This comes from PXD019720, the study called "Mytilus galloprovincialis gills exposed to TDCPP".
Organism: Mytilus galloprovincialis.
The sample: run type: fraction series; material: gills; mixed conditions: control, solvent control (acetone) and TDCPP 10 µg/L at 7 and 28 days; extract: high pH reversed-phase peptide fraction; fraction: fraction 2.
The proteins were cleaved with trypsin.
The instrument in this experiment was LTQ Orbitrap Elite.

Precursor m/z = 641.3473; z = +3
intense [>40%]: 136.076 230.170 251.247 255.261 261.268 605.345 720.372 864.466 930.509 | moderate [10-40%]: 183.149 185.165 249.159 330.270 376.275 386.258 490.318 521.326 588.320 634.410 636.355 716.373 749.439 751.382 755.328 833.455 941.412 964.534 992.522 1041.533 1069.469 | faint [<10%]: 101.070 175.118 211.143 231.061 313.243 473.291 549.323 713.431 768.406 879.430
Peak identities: y1 +K(tmt) = 376.275, y2 +N = 490.318, y3 +D = 605.345, y4 +D = 720.372, y5 +L = 833.455, y6 +P = 930.509, b3 +LYK(tmt) = 634.410, b4 +D = 749.439, b5 +D = 864.466, b6 +Q = 992.522, y2-17 = 473.291, y3-17 = 588.320, y7-17 = 1041.533, a2 = 249.159, a6 = 964.534, int PL-28 = 183.149, int PL = 211.143, int DD = 231.061, int YK(tmt) = 521.326, int YK(tmt)D = 636.355, int K(tmt)DDQ = 716.373, int YK(tmt)DD = 751.382, imm(Q) = 101.070, imm(Y) = 136.076, cleaved tag = 230.170
Top candidate: LYK(tmt)DDQPLDDNK(tmt)
P(correct): 99%
Other contenders: -
Formula: C79[13C]8H138N18[15N]2O28; Matched intensity: 69%; Backbone bonds with an ion: 9 of 11; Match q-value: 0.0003; Taxon: Mytilus galloprovincialis; Precursor neutral mass: 1921.020 Da